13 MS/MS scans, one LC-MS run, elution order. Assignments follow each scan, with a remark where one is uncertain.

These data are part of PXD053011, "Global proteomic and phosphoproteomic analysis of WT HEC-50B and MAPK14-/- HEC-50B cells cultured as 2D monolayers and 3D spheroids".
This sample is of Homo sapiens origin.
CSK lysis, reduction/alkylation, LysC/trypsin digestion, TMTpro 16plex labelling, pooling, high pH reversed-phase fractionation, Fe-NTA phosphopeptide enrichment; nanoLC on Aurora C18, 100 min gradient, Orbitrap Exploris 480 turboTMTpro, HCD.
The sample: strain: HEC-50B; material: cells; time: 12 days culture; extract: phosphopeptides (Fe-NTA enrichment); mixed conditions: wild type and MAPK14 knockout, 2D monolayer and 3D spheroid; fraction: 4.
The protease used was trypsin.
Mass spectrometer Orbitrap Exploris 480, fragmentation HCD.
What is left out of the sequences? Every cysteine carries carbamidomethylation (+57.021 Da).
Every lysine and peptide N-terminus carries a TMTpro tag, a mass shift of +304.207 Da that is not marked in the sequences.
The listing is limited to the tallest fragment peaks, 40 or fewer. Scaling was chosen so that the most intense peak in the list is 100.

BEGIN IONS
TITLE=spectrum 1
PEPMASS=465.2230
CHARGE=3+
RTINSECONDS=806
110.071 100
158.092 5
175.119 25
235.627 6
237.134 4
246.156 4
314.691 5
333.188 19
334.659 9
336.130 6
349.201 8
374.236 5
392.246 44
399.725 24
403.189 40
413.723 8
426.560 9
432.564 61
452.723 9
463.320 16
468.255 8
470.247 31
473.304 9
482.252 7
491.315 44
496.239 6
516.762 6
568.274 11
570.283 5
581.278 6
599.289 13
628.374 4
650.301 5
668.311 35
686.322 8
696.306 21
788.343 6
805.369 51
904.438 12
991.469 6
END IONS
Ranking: {"SVHS(ph)EHSAR": "99%"}
Mods: phosphorylation on S4 | Elemental formula: C48[13C]7H90N17[15N]2O21P | Calculated mass: 1392.6472 Da | Bond coverage: 8 of 8 | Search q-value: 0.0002
What each peak is: imm H 110.07, precursor-H3PO4^3+ 432.56, y7-H3PO4 805.37, b1 392.25, b2 491.32, y7-H3PO4^2+ 403.19, y6-H3PO4 668.31, y4 470.25, y1 175.12, y3 333.19, a2 463.32, y5 599.29, y8-H3PO4 904.44, y8-H3PO4^2+ 452.72, b2-H2O 473.30, y6-H3PO4^2+ 334.66, b5-H3PO4^2+ 413.72, b4-H3PO4^2+ 349.20, b6-H3PO4^2+ 482.25, y5-H2O 581.28, y4^2+ 235.63, b3^2+ 314.69, y1-NH3 158.09, int. VH 237.13, y2 246.16, b3 628.37

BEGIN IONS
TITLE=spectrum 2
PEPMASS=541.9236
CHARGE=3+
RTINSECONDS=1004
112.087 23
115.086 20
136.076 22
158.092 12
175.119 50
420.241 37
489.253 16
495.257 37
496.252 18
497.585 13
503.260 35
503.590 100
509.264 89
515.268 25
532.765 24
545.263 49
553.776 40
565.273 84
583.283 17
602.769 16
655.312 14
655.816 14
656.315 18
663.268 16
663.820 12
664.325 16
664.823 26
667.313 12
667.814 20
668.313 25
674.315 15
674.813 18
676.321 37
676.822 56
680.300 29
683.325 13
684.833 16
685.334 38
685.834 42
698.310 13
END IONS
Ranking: {"DGGRRDS(ph)ASYR": "95%"}
Mods: phosphorylation on S7 | Elemental formula: C56[13C]7H104N21[15N]2O25P | Calculated mass: 1622.7487 Da | Bond coverage: 3 of 10 | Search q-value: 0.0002
What each peak is: precursor-H3PO4^3+ 509.26, y5-H3PO4 565.27, y1 175.12, y10-H3PO4^2+ 553.78, b1 420.24, y6-H3PO4 680.30, imm R-NH3 112.09, imm Y 136.08, y4 496.25, y10^2+ 602.77, y1-NH3 158.09

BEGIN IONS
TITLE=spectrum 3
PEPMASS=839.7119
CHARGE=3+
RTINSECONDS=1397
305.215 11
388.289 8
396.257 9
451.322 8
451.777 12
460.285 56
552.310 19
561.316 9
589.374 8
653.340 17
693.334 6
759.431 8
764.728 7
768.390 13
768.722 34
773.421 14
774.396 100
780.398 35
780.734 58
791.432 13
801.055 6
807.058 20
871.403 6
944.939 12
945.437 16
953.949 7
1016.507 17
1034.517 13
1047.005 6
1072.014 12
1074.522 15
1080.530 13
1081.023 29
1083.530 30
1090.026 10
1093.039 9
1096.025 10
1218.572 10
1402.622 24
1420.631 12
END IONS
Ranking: {"QRSDQDS(ph)DS(ph)DQPSRK": "80%", "QRSDQDS(ph)DSDQPS(ph)RK": "10%"}
The doubt is over which residue is modified.
What each peak is for the first candidate: y5^2+ 460.29, precursor-H3PO4^3+ 807.06, y7-H3PO4^2+ 552.31, b6-H2O 1016.51, b4-H2O 773.42, b6 1034.52, b4 791.43, y5-NH3^2+ 451.78, tag ion 305.22, b8-H3PO4 1218.57, y4^2+ 396.26, y1 451.32, b2 589.37

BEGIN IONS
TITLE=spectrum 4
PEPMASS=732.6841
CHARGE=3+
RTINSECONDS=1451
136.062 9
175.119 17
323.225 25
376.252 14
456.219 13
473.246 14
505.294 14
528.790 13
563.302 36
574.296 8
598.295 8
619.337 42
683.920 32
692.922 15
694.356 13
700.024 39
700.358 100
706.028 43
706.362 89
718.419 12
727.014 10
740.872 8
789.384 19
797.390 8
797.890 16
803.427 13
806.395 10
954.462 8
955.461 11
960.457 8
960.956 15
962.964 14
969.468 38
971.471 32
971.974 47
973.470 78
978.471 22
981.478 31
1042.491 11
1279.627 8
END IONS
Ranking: {"AENPSPRS(ph)PSSQTPNSR": "99%"}
Mods: phosphorylation on S8 | Elemental formula: C80[13C]7H144N27[15N]2O35P | Calculated mass: 2195.0293 Da | Bond coverage: 10 of 16
What each peak is: y9 973.47, b3 619.34, precursor-H3PO4^3+ 700.02, b8-H3PO4^2+ 563.30, y7 789.38, y1 175.12, y15-H3PO4^2+ iso1 797.89, y4 473.25, b1 376.25, b2 505.29, b7^2+ 528.79, y4-NH3 456.22, b5 803.43, y10-H3PO4 1042.49, y9-H2O 955.46, precursor-NH3^3+ 727.01, y5 574.30, y15-H3PO4^2+ 797.39

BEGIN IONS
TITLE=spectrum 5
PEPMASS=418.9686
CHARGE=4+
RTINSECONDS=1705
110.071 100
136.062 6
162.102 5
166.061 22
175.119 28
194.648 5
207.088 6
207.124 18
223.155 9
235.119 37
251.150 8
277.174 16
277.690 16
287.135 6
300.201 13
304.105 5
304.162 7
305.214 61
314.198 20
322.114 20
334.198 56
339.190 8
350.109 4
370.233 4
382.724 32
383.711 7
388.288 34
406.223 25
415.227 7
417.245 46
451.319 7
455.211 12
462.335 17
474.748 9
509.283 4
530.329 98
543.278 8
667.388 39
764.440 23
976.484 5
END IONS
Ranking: {"M(ox)Y(ph)LTPSEK": "80%", "M(ox)YLT(ph)PSEK": "10%"}
The doubt is over which residue is modified.
What each peak is for the first candidate: tag ion 305.21, y3^2+ 334.20, y3 667.39, y4^2+ 382.72, y4 764.44, y1 451.32

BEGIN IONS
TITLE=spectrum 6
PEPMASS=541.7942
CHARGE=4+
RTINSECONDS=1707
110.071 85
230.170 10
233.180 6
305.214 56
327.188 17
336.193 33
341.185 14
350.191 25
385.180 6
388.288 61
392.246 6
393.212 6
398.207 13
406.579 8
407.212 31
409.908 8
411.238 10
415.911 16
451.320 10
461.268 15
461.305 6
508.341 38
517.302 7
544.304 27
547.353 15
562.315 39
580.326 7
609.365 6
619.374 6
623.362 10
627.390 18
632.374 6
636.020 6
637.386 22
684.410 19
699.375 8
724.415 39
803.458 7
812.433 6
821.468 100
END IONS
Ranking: {"SS(ph)THNKPSEGK": "55%", "SST(ph)HNKPSEGK": "40%"}
The doubt is over which residue is modified.
What each peak is for the first candidate: y5 821.47, imm H 110.07, tag ion 305.21, y4 724.42, b3-H3PO4 562.32, y2 508.34, b5-H3PO4^2+ 407.21, b4-H3PO4^2+ 350.19, y3 637.39, y7^2+ 684.41, y6^2+ 627.39, b2-H3PO4 461.27, int. NK 547.35, y1 451.32, y5^2+ 411.24, b6-H3PO4^2+ 623.36, b4-H3PO4 699.38, precursor-H3PO4^4+ 517.30, y9^2+ 803.46, b1 392.25, y3-H2O 619.37

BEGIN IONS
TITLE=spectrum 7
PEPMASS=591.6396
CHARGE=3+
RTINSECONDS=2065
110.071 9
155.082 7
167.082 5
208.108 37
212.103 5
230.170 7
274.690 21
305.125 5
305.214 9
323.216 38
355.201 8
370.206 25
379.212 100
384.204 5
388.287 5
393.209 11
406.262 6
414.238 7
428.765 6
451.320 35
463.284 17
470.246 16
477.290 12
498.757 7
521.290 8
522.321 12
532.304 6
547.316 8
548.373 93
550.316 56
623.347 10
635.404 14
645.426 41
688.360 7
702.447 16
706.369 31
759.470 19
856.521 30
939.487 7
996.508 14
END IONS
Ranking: {"GFNHS(ph)PNPSK": "50%", "GFNHS(ph)PNSPK": "40%"}
The peaks leave doubt about the order of one residue pair.
What each peak is for the first candidate: y1 451.32, y3 635.40, b3 623.35, tag ion 305.21, imm H 110.07

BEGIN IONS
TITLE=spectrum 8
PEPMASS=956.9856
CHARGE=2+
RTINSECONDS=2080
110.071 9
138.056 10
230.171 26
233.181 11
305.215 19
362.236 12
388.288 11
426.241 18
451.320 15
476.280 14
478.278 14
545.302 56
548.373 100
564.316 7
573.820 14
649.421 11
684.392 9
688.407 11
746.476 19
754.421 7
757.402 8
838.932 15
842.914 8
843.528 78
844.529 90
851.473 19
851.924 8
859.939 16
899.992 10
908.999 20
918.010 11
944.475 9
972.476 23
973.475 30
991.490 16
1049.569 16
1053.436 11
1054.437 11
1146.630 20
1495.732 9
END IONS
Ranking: {"GNS(ph)PNSEPPTPK": "98%"}
Mods: phosphorylation on S3 | Elemental formula: C67[13C]14H132N17[15N]4O29P | Calculated mass: 1911.9589 Da | Bond coverage: 7 of 11
What each peak is: y2 548.37, y5 843.53, b3-H3PO4 545.30, b7-H3PO4 972.48, tag ion 305.22, y4 746.48, y1 451.32, y6-NH3^2+ 478.28, b2 476.28, b1 362.24, y3 649.42

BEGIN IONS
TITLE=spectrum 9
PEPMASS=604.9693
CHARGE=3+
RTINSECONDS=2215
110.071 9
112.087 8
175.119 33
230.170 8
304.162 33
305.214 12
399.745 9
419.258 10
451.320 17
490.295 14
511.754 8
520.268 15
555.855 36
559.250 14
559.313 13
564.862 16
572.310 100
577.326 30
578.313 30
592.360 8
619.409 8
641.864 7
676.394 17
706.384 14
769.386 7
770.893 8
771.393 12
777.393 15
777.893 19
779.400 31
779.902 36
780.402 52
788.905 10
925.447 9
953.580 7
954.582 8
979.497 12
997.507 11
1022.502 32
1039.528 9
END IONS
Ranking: {"NASVPNLRGS(ph)EER": "99%"}
Mods: phosphorylation on S10 | Elemental formula: C65[13C]7H123N22[15N]2O28P | Calculated mass: 1811.8852 Da | Bond coverage: 6 of 12 | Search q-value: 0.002
What each peak is: precursor-H3PO4^3+ 572.31, y1 175.12, y2 304.16, b3 577.33, b4 676.39, y9-H3PO4^2+ 520.27, y5-H3PO4 559.25, b11-H3PO4^2+ 706.38, b2 490.30, b3-H2O 559.31, tag ion 305.21, b1 419.26, y9-H3PO4 1039.53, imm R-NH3 112.09, b10-H3PO4^2+ 641.86

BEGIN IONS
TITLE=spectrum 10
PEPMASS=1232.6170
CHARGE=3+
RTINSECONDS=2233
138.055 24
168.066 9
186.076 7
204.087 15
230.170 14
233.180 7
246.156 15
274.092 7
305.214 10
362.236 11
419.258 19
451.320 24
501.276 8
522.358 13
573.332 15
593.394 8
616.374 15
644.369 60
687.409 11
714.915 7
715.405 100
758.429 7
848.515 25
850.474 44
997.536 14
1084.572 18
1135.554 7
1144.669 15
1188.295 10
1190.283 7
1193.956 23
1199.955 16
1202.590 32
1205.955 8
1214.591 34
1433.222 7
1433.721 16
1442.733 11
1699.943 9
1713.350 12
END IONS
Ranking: {"GGPGAAPGGASPASSSSAASS(ph)PSSGRAPGAAPSAAAK": "70%", "GGPGAAPGGASPASSSS(ph)AASSPSSGRAPGAAPSAAAK": "5%", "GGPGAAPGGASPASSS(ph)SAASSPSSGRAPGAAPSAAAK": "5%", "other": "20%"}
The doubt is over which residue is modified.
What each peak is for the first candidate: b6 715.41, b5 644.37, y16^2+ 850.47, y6 848.52, y1 451.32, b2 419.26, b11 1084.57, precursor-H3PO4^3+ 1199.96, a5 616.37, y10 1144.67, b4 573.33, b10 997.54, y2 522.36, a6 687.41, b1 362.24, tag ion 305.21, y16 1699.94, y3 593.39, y13^2+ 714.92, y22^2+ 1135.55, y14^2+ 758.43

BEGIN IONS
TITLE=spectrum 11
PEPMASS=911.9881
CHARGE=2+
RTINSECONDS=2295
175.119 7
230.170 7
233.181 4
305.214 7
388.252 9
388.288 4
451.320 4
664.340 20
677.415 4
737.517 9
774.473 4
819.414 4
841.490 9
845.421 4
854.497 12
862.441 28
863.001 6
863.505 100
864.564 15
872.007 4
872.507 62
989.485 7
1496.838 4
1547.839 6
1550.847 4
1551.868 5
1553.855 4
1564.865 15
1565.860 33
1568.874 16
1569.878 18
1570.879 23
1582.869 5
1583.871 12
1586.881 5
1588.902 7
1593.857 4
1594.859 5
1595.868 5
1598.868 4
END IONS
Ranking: {"KGS(ph)PTPGFSTR": "99%"}
Mods: phosphorylation on S3 | Elemental formula: C65[13C]14H130N17[15N]4O25P | Calculated mass: 1821.9635 Da | Bond coverage: 4 of 10 | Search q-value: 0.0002
What each peak is: y8 862.44, y6 664.34, b1 737.52, y1 175.12, tag ion 305.21, precursor-H3PO4^2+ 863.00, y8-NH3 845.42

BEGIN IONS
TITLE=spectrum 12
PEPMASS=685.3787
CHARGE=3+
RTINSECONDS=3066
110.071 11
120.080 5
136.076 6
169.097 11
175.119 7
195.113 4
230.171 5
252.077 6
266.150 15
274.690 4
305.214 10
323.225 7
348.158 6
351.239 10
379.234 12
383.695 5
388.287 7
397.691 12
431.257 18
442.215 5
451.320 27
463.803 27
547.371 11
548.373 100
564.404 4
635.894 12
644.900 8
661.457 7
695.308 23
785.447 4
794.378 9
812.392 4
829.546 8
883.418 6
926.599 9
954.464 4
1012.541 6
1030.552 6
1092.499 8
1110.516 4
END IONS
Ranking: {"GS(ph)PSVAASSPPAIPK": "99%"}
Mods: phosphorylation on S2 | Elemental formula: C76[13C]14H151N18[15N]4O29P | Calculated mass: 2053.1106 Da | Bond coverage: 8 of 14 | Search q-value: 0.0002
What each peak is: y2 548.37, y1 451.32, y6^2+ 463.80, b4-H2O 695.31, b2-H3PO4 431.26, int. PPA 266.15, int. PPAI 379.23, int. PA 169.10, tag ion 305.21, y6 926.60, b5-H2O 794.38, y5 829.55, y3 661.46, b6 883.42, b9-H3PO4 1030.55, b9-H2O 1110.52, int. PP 195.11, y2^2+ 274.69, b7 954.46, b6-H3PO4 785.45, b5 812.39

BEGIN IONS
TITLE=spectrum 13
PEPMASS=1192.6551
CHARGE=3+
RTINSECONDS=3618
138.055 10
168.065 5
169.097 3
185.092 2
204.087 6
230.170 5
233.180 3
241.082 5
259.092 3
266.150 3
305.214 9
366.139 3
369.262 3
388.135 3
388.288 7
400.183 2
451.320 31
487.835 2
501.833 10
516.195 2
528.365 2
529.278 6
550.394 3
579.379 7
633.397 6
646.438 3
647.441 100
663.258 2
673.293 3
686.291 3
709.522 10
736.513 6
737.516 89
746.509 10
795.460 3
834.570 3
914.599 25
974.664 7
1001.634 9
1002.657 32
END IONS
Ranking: {"KPPAPPS(ph)PVQSQSPSTNWSPAVPVK": "75%", "KPPAPPSPVQSQS(ph)PSTNWSPAVPVK": "5%", "other": "20%"}
The doubt is over which residue is modified.
What each peak is for the first candidate: y3 647.44, b1 737.52, b4 1002.66, y1 451.32, y6 914.60, a1 709.52, y4 746.51, b4^2+ 501.83, y7 1001.63, tag ion 305.21, a4 974.66, b7-H3PO4^2+ 633.40, int. PSTNWS 673.29, b2 834.57, int. PA 169.10, int. PPA 266.15, int. PPS(ph)PVQ 686.29, b1^2+ 369.26, int. SQSP 400.18, int. SP 185.09